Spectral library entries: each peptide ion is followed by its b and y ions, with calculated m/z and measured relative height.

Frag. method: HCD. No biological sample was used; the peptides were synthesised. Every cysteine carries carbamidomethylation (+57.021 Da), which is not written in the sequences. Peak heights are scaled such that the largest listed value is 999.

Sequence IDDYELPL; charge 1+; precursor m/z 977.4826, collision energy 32
132.102	10	y1
229.118	100	b2
229.155	999	y2
342.239	210	y3
344.145	769	b3
507.209	200	b4
636.251	649	b5
749.335	70	b6

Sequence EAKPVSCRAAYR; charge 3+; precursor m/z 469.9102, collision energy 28
175.119	10	y1
442.214	50	y7^2+
491.748	30	y8^2+
540.274	999	y9^2+
604.322	60	y10^2+

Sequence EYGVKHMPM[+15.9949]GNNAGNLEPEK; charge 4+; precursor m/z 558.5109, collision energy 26
147.113	60	y1
187.108	20	y3^2+
276.155	30	y2
293.113	10	b2
308.171	30	y5^2+
365.193	20	y6^2+
373.208	559	y3
393.703	10	y7^2+
423.202	20	b7^2+
449.203	20	b4
458.869	40	b12^3+
482.548	30	b13^3+
502.251	160	y4
545.246	30	b9^2+
577.264	40	b16^3+
615.335	200	y5
627.970	10	y17^3+
630.779	70	b11^2+
687.800	999	b12^2+
701.331	30	y19^3+
723.319	100	b13^2+
729.378	200	y6
751.829	100	b14^2+
786.399	500	y7
808.851	160	b15^2+
845.397	30	b7
865.393	20	b16^2+

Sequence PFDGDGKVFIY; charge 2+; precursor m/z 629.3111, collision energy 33
182.081	999	y1
245.128	872	b2
295.165	606	y2
360.155	861	b3
408.698	223	b8^2+
417.177	181	b4
482.232	638	b9^2+
532.204	606	b5
538.774	117	b10^2+
717.320	680	b7
726.419	96	y6
816.389	627	b8
898.467	202	y8
963.457	755	b9
1013.494	584	y9
1076.541	159	b10
1160.562	330	y10

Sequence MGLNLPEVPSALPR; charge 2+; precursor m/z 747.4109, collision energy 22
189.069	10	b2
272.172	50	y2
302.153	20	b3
385.256	20	y3
416.196	100	b4
483.274	50	y9^2+
529.280	370	b5
539.816	20	y10^2+
640.378	210	y6
653.380	10	y12^2+
755.376	10	b7
854.444	90	b8
868.489	20	y8
965.541	999	y9
1078.625	50	y10
1192.668	30	y11
1222.650	20	b12

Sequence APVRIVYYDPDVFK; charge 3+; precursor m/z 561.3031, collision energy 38
147.113	189	y1
169.097	67	b2
197.128	13	y3^2+
212.637	54	b4^2+
294.181	446	y2
303.168	122	y5^2+
318.713	27	b6^2+
393.250	230	y3
424.267	270	b4
508.277	135	y4
537.351	257	b5
605.329	999	y5
636.419	432	b6
720.356	135	y6
757.406	27	y12^2+
799.482	283	b7
805.932	27	y13^2+
883.420	81	y7
962.546	27	b8
1046.483	40	y8
1077.573	67	b9

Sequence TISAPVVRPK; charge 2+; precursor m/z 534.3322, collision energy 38
147.113	240	y1
215.139	350	b2
244.166	80	y2
302.171	80	b3
348.232	240	y6^2+
400.267	40	y3
499.335	100	y4
598.404	110	y5
695.456	779	y6
766.493	130	y7
853.525	999	y8

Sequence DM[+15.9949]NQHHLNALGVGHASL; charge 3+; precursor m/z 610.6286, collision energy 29
110.071	999	H immonium
132.102	506	y1
219.134	367	y2
263.070	190	b2
290.171	89	y3
377.113	63	b3
377.216	63	y8^2+
390.148	190	b6^2+
427.230	164	y4
446.690	152	b7^2+
484.251	240	y5
503.712	873	b8^2+
539.230	948	b9^2+
594.828	76	y12^2+
595.772	266	b10^2+
624.283	443	b11^2+
640.341	771	y7
642.230	63	b5
663.357	101	y13^2+
673.817	126	b12^2+
702.328	468	b13^2+
753.425	253	y8
770.857	114	b14^2+
779.289	202	b6
784.408	228	y15^2+
824.462	126	y9

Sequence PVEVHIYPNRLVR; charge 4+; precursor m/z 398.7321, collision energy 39
175.119	815	y1
197.128	631	b2
274.187	184	y2
281.653	79	b5^2+
326.171	579	b3
377.738	736	y6^2+
387.271	184	y3
389.896	605	y9^3+
425.239	184	b4
459.269	999	y7^2+
515.811	973	y8^2+
562.298	158	b5
584.341	342	y9^2+
633.875	105	y10^2+
657.415	158	y5
698.396	131	y11^2+
754.468	237	y6

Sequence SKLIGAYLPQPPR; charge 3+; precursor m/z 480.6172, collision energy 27
175.119	30	y1
185.116	20	y3^2+
216.134	10	b2
272.172	10	y2
297.672	509	y5^2+
329.218	10	b3
354.214	30	y6^2+
367.216	10	b7^2+
369.224	400	y3
442.302	20	b4
497.283	70	y4
570.361	110	b6
594.336	999	y5
707.420	30	y6
733.424	490	b7
846.508	170	b8

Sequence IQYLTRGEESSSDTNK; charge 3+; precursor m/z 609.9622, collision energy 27
242.150	190	b2
261.156	10	y2
362.203	20	y3
405.213	30	b3
564.262	10	y5
651.294	10	y6
655.795	60	y12^2+
712.337	140	y13^2+
738.326	20	y7
793.868	999	y14^2+
857.898	150	y15^2+

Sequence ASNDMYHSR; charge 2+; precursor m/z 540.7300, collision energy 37
159.076	390	b2
175.119	410	y1
262.151	509	y2
388.146	210	b4
399.210	769	y3
562.273	999	y4
693.314	569	y5
808.341	500	y6
906.341	200	b8
922.384	250	y7